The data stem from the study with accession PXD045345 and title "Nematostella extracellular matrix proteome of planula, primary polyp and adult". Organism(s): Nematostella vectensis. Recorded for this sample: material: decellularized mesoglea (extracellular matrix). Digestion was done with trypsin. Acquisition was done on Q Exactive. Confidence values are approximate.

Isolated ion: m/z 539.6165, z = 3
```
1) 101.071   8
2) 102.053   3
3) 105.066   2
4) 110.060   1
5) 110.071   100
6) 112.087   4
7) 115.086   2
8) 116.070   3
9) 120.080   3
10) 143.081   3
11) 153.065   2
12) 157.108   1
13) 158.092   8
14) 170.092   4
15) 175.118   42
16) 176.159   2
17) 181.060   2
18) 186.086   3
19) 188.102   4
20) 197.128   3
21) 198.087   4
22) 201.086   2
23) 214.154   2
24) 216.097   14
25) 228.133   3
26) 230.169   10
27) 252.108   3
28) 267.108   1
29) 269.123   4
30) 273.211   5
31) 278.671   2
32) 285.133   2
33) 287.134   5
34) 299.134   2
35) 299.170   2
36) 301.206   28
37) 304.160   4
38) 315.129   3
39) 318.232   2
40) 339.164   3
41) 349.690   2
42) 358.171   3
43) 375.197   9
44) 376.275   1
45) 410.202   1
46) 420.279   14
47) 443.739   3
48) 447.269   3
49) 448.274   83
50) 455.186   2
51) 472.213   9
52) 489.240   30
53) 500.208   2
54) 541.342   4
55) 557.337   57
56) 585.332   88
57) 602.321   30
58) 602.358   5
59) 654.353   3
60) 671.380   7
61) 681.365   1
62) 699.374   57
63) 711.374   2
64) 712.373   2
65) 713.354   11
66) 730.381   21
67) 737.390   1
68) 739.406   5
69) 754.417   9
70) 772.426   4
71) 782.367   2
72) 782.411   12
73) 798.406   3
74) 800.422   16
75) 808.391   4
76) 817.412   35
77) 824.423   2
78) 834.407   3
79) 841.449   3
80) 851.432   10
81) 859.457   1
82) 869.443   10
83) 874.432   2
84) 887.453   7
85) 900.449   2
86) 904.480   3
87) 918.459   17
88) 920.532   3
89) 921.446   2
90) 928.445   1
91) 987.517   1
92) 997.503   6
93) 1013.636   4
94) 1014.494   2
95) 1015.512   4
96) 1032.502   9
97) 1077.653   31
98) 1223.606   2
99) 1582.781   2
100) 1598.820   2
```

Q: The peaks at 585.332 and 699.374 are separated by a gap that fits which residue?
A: Taking the difference yields 114.042, in agreement with asparagine (N), residue mass 114.043.

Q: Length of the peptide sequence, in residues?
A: Residues: 12.

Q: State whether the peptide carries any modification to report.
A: Yes. Modification entry: a TMT 6/10/11-plex tag on the N-terminus.

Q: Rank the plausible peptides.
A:
1) (+229.16)-AFHNTSQINAER: 0.99

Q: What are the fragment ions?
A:
Q immonium 101.071
E immonium 102.053
H immonium 110.071
R-NH3 immonium 112.087
F immonium 120.080
y1-H2O+ 157.108
y1-NH3+ 158.092
y1+ 175.118
int NA 186.086
y3++ 188.102
int NT-H2O 198.087
int AE 201.086
int NT 216.097
int IN 228.133
whole tag 230.169
int HN 252.108
a1+ 273.211
int FH 285.133
y2-NH3+ 287.134
int INA 299.170
b1+ 301.206
y2+ 304.160
int NAE 315.129
y3-NH3+ 358.171
y3+ 375.197
a2+ 420.279
b2+ 448.274
y4-NH3+ 472.213
y4+ 489.240
a3+ 557.337
b3+ 585.332
y5+ 602.321
a4+ 671.380
b4-H2O+ 681.365
b4+ 699.374
y6-H2O+ 712.373
y6-NH3+ 713.354
y6+ 730.381
a5+ 772.426
b5-H2O+ 782.411
b5+ 800.422
y7+ 817.412
a6+ 859.457
b6-H2O+ 869.443
b6+ 887.453
y8-H2O+ 900.449
y8+ 918.459
a7+ 987.517
b7-H2O+ 997.503
y9-H2O+ 1014.494
b7+ 1015.512
y9+ 1032.502

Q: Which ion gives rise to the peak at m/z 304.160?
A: Ion: y2+. m/z: 304.160. Corresponds to the last 2 residues (ER), charge 1+.

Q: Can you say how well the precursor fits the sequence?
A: Against the calculated m/z of 539.6163, the error is +0.4 ppm.

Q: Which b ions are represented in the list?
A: b1, b2, b3, b4, b5, b6 and b7.